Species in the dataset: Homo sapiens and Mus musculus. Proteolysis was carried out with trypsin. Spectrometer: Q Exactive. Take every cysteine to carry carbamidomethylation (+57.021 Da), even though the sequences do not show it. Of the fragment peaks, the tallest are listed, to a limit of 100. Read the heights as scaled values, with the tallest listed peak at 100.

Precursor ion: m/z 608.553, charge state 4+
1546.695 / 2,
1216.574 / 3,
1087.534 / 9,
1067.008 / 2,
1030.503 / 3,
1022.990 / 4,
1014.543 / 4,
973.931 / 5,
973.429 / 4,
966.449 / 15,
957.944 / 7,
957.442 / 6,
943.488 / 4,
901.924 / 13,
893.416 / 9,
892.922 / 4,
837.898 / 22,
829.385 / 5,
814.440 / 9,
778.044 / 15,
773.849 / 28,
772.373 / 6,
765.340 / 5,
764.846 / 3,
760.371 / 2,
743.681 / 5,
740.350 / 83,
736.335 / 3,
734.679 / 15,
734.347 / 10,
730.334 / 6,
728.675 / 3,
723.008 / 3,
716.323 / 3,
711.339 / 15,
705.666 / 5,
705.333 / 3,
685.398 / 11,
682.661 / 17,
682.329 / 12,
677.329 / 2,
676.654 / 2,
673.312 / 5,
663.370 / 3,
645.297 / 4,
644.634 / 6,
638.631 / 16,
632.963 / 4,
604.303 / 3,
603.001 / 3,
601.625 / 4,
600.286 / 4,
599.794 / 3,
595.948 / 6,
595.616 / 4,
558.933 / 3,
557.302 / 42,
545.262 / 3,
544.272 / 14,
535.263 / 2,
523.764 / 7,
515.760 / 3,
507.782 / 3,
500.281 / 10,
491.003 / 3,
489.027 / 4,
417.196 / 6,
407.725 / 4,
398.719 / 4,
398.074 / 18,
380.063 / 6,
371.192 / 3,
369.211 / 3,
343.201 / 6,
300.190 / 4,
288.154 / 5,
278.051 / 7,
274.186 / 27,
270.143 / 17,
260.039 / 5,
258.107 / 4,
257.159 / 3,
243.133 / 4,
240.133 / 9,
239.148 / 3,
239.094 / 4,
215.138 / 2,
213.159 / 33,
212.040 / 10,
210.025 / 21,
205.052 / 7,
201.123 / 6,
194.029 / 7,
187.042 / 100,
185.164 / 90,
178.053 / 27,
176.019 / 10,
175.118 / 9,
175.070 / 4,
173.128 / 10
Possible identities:
#1 VLSSIEQKSNEEGSEEKGPEVR (99%)
PTMs: none
Elemental formula: C100H167N29O41
Intensity explained: 61%
Bonds covered: 19 of 21
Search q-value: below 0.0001
Order taken from the database: I5-E6, P19-E20
Matched peaks: 185.164 (a2) | 740.350 (y20 3+) | 557.302 (y5) | 213.159 (b2) | 773.849 (y14 2+) | 274.186 (y2) | 837.898 (y15 2+) | 682.661 (y18 3+ 13C) | 270.143 (int(LSS-H2O)) | 778.044 (y21 3+) | 711.339 (y19 3+) | 544.272 (y10 2+) | 901.924 (y16 2+) | 682.329 (y18 3+) | 685.398 (y6) | 500.281 (y4) | 173.128 (int(LS-CO)) | 893.416 (y16-NH3 2+) | 175.118 (y1) | 1087.534 (y10) | 814.440 (y7) | 957.944 (b18-NH3 2+) | 730.334 (y13 2+) | 201.123 (int(LS)) | 417.196 (int(SSIE)) | 343.201 (y6 2+) | 765.340 (y14-NH3 2+) | 673.312 (y12 2+) | 288.154 (int(LSS)) | 829.385 (y15-NH3 2+) | 1022.990 (y18 2+) | 175.070 (int(SS)) | 892.922 (y16-H2O 2+) | 398.719 (y7-H2O 2+) | 258.107 (int(EQ)) | 243.133 (int(IE)) | 407.725 (y7 2+) | 943.488 (y8) | 601.625 (y16 3+) | 300.190 (b3) | 599.794 (b11-NH3 2+) | 1030.503 (y9) | 1216.574 (y11) | 764.846 (y14-H2O 2+) | 515.760 (y9 2+) | 371.192 (int(IEQ)) | 257.159 (y2-NH3) | 369.211 (b4-H2O) | 558.933 (y15 3+) | 1546.695 (y14) | 535.263 (y10-H2O 2+) | 215.138 (int(IE-CO))